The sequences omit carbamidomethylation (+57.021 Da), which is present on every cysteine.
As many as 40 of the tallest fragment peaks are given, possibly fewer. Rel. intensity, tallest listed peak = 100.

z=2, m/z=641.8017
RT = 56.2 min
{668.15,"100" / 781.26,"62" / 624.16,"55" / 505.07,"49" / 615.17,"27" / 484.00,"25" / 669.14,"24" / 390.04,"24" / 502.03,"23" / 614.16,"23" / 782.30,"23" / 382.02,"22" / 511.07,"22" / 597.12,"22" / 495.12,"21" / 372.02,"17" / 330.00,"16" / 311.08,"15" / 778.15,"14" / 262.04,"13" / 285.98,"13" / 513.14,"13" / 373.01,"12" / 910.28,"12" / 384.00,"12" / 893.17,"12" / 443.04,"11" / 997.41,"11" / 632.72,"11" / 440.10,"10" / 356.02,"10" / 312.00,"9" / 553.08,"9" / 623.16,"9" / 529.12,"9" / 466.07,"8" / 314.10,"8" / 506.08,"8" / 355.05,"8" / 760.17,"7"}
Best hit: LGDSELYDQSR
Match confidence: secure
Mods: none
Elemental formula: C53H83N15O22
Share of listed intensity explained: 63%
Backbone bonds with an ion: 7 of 10
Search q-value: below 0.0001
Taxon: Escherichia coli
Residues whose order the peaks leave open: L1-D3, S10-R11
Assigned peaks:
{668.15,"100" = y5 / 781.26,"62" = y6 / 624.16,"55" = ? / 505.07,"49" = y4 / 615.17,"27" = b6 / 484.00,"25" = b5-H2O / 669.14,"24" = y5 13C / 390.04,"24" = y3 / 502.03,"23" = b5 / 614.16,"23" = ? / 782.30,"23" = y6 13C / 382.02,"22" = ? / 511.07,"22" = ? / 597.12,"22" = b6-H2O / 495.12,"21" = ? / 372.02,"17" = y3-H2O / 330.00,"16" = ? / 311.08,"15" = ? / 778.15,"14" = b7 / 262.04,"13" = y2 / 285.98,"13" = b3 / 513.14,"13" = ? / 373.01,"12" = ? / 910.28,"12" = y7 / 384.00,"12" = ? / 893.17,"12" = b8 / 443.04,"11" = ? / 997.41,"11" = y8 / 632.72,"11" = prec-H2O++ / 440.10,"10" = ? / 356.02,"10" = ? / 312.00,"9" = ? / 553.08,"9" = ? / 623.16,"9" = ? / 529.12,"9" = ? / 466.07,"8" = ? / 314.10,"8" = ? / 506.08,"8" = y4 13C / 355.05,"8" = b4-H2O / 760.17,"7" = b7-H2O}

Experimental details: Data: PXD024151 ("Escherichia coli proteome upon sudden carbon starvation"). Species sampled: Escherichia coli. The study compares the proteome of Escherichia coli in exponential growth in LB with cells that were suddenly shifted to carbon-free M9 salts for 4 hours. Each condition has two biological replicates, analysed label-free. Sample details: material: cells. Proteolysis was carried out with trypsin. Data were collected with CID fragmentation on LTQ Orbitrap Elite. Expect fragment mass errors of up to 0.5 m/z.